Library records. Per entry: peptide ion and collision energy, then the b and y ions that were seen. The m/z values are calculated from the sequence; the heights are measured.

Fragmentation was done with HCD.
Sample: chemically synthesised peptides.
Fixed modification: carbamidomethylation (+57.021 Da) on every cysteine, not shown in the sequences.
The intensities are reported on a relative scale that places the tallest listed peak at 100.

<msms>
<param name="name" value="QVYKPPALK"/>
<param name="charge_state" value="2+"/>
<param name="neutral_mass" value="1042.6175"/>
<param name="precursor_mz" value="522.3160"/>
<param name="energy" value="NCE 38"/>
<mz>147.113 228.134 260.197 331.234 428.287 525.340 816.498 915.566</mz>
<h>32 7 10 5 18 100 14 2</h>
<ion>"y1" "b2" "y2" "y3" "y4" "y5" "y7" "y8"</ion>
</msms>

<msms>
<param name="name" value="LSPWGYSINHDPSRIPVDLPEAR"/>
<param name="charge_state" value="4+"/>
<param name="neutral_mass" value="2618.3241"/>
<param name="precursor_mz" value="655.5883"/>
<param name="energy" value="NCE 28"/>
<mz>175.119 201.123 236.629 246.156 298.176 472.251 534.618 572.632 585.336 639.338 675.380 693.692 700.362 712.699 732.894 774.726 801.423 807.077 858.445 958.503 1068.545</mz>
<h>3 21 2 15 2 6 4 3 11 5 50 3 3 50 9 28 8 100 5 3 9</h>
<ion>"y1" "b2" "y4^2" "y2" "b3" "y4" "y14^3" "y15^3" "y5" "y17^3" "y12^2" "y18^3" "y6" "y19^3" "y13^2" "y20^3" "y14^2" "y21^3" "y15^2" "y17^2" "y19^2"</ion>
</msms>

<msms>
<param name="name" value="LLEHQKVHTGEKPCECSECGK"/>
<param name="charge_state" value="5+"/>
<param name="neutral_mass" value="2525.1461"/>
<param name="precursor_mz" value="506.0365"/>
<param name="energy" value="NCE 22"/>
<mz>147.113 182.586 204.134 227.175 247.142 290.623 329.191 362.873 364.165 370.639 493.208 493.277 493.283 514.539 563.702 580.240 596.302 621.336 649.645 678.656 720.781 721.670 724.319 771.305</mz>
<h>5 5 12 68 9 7 10 9 100 4 34 50 50 32 5 29 11 21 36 51 8 11 6 8</h>
<ion>"y1" "y3^2" "y2" "b2" "b4^2" "y5^2" "b8^3" "b9^3" "y3" "y6^2" "y4" "b4" "b8^2" "y13^3" "y9^2" "y5" "b15^3" "b5" "b16^3" "b17^3" "y12^2" "b18^3" "y18^3" "y13^2"</ion>
</msms>

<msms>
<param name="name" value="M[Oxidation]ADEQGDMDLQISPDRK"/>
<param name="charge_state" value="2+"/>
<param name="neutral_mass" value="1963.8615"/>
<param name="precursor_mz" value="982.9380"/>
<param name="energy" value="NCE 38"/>
<mz>219.080 303.214 334.107 463.149 515.294 602.326 715.410 843.468 956.552 1071.579 1202.620 1374.668</mz>
<h>34 44 39 14 17 100 15 12 39 36 34 41</h>
<ion>"b2" "y2" "b3" "b4" "y4" "y5" "y6" "y7" "y8" "y9" "y10" "y12"</ion>
</msms>

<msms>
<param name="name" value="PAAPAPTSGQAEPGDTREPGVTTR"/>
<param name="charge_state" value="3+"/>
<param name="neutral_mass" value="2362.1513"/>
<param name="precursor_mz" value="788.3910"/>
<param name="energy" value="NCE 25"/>
<mz>169.097 175.119 240.134 337.187 408.224 508.778 630.357 643.328 707.850 743.368 807.398 835.908 879.424 929.948 978.474 1013.993 1016.548 1062.519 1078.516 1098.038 1188.597 1347.618</mz>
<h>40 7 75 7 25 34 3 20 3 4 2 9 9 8 75 13 4 100 5 17 6 2</h>
<ion>"b2" "y1" "b3" "b4" "b5" "y9^2" "y6" "y12^2" "y13^2" "y14^2" "y15^2" "y16^2" "y17^2" "y18^2" "y19^2" "y20^2" "y9" "y21^2" "b12" "y22^2" "y11" "b15"</ion>
</msms>

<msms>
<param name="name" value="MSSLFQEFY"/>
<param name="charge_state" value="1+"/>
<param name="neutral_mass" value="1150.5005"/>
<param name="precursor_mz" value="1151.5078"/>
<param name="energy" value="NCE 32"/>
<mz>182.081 219.080 306.112 329.150 419.196 566.264 586.251 694.323 733.319 823.365 970.434</mz>
<h>64 58 100 80 67 41 13 20 3 25 2</h>
<ion>"y1" "b2" "b3" "y2" "b4" "b5" "y4" "b6" "y5" "b7" "b8"</ion>
</msms>

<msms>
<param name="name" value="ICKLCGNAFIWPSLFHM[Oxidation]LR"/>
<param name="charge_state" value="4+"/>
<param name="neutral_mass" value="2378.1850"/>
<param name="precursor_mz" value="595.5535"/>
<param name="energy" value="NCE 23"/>
<mz>274.122 360.187 402.217 423.702 459.220 488.260 508.771 532.754 572.297 589.296 601.811 622.304 658.353 682.336 702.697 719.366 731.887 756.041 767.405 917.433 1016.535 1064.502 1177.586</mz>
<h>10 6 7 9 14 7 79 37 13 20 100 11 81 15 30 18 52 68 17 16 27 8 6</h>
<ion>"b2" "y5^2" "b3" "b7^2" "b8^2" "y11^3" "y8^2" "b9^2" "y4" "b10^2" "y9^2" "y15^3" "y10^2" "b11^2" "y17^3" "y5" "y11^2" "y18^3" "y12^2" "b8" "y8" "b9" "b10"</ion>
</msms>

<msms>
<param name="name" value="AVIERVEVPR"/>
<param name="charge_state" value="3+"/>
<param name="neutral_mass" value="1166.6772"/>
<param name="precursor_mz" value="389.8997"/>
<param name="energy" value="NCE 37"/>
<mz>171.113 175.119 272.172 300.179 371.240 378.230 399.229 442.751 499.293 500.283 548.827 599.351</mz>
<h>10 34 13 1 15 20 7 22 100 19 11 28</h>
<ion>"b2" "y1" "y2" "y5^2" "y3" "y6^2" "b7^2" "y7^2" "y8^2" "y4" "y9^2" "y5"</ion>
</msms>

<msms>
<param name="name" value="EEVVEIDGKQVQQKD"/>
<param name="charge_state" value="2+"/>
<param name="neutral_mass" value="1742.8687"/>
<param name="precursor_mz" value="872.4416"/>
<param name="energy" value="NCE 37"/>
<mz>259.092 262.140 358.161 390.198 457.229 500.253 518.257 579.809 586.272 617.325 693.865 699.356 745.384 873.479 930.500 1045.527 1127.558 1158.611 1287.654 1386.722 1485.791</mz>
<h>100 17 46 4 11 9 6 1 5 9 1 1 5 3 13 13 2 7 8 4 1</h>
<ion>"b2" "y2" "b3" "y3" "b4" "b9^2" "y4" "y10^2" "b5" "y5" "y12^2" "b6" "y6" "y7" "y8" "y9" "b10" "y10" "y11" "y12" "y13"</ion>
</msms>